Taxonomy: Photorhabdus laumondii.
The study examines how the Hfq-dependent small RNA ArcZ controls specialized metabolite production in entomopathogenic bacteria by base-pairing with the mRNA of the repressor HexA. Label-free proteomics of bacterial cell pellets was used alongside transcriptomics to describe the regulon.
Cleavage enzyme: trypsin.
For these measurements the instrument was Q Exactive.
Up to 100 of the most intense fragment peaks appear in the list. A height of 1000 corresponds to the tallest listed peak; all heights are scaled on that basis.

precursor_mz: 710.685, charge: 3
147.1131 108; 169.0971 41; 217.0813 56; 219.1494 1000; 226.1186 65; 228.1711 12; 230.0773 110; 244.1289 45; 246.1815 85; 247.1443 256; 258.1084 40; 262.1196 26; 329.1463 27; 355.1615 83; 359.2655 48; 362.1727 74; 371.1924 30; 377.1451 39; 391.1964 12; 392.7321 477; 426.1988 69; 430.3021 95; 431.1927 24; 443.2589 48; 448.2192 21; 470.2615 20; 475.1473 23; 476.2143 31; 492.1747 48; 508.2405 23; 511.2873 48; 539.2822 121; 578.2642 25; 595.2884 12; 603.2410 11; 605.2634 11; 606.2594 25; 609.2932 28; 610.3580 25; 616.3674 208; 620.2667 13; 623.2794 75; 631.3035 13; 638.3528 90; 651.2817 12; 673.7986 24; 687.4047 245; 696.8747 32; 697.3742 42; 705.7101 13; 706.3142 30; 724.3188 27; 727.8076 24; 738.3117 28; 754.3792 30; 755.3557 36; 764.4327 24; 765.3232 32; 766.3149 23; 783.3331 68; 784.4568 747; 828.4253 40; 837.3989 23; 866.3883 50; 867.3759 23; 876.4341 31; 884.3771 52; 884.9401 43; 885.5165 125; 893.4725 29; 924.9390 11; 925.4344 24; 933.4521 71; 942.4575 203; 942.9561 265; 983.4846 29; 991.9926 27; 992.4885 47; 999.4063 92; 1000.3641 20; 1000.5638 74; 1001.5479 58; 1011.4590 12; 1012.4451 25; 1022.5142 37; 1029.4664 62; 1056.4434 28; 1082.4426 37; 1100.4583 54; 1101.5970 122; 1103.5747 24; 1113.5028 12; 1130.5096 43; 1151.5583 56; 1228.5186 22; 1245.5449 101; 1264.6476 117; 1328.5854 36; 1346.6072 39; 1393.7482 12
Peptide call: FVDNFDKYTDTPAGEALVK
ID confidence: 99%
Other possibilities: none close
Modifications: none
Calculated monoisotopic mass: 2129.0317 Da
Cleavages seen: 17 of 18
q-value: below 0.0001
Protein match: Phosphoenolpyruvate carboxykinase (ATP) (pckA, Q7NA45)
Location: 516-534
Organism: Photorhabdus laumondii
Annotated peaks:
147.1131 y1
246.1815 y2
359.2655 y3
430.3021 y4
616.3674 y6
687.4047 y7
784.4568 y8
392.7321 y8++
885.5165 y9
443.2589 y9++
1101.5970 y11
1264.6476 y12
696.8747 y13++
754.3792 y14++
884.9401 y16++
942.4575 y17++
991.9926 y18++
247.1443 b2
362.1727 b3
476.2143 b4
623.2794 b5
738.3117 b6
1029.4664 b8
1130.5096 b9
1245.5449 b10
1346.6072 b11
673.7986 b11++
228.1711 y2-H2O
876.4341 y16-NH3++
933.4521 y17-H2O++
605.2634 b5-H2O
606.2594 b5-NH3
1011.4590 b8-H2O
1012.4451 b8-NH3
1113.5028 b9-NH3
1228.5186 b10-NH3
1328.5854 b11-H2O
219.1494 a2
448.2192 a4
595.2884 a5
169.0971 int(PA)
217.0813 int(TD)
226.1186 int(PAG)
230.0773 int(DN)
244.1289 int(DK)
258.1084 int(AGE)
262.1196 int(NF)
329.1463 int(VDN)
355.1615 int(PAGE)
371.1924 int(GEAL)
377.1451 int(DNF)
391.1964 int(FDK)
426.1988 int(PAGEA)
492.1747 int(DNFD)
508.2405 int(DKYT)
539.2822 int(PAGEAL)
697.3742 y13++ 13C
942.9561 y17++ 13C
992.4885 y18++ 13C
Further peaks fit a co-eluting peptide: AAQEEEFSLELR (2+), giving y6 764.4327, y7 893.4725, y8 1022.5142, y9 1151.5583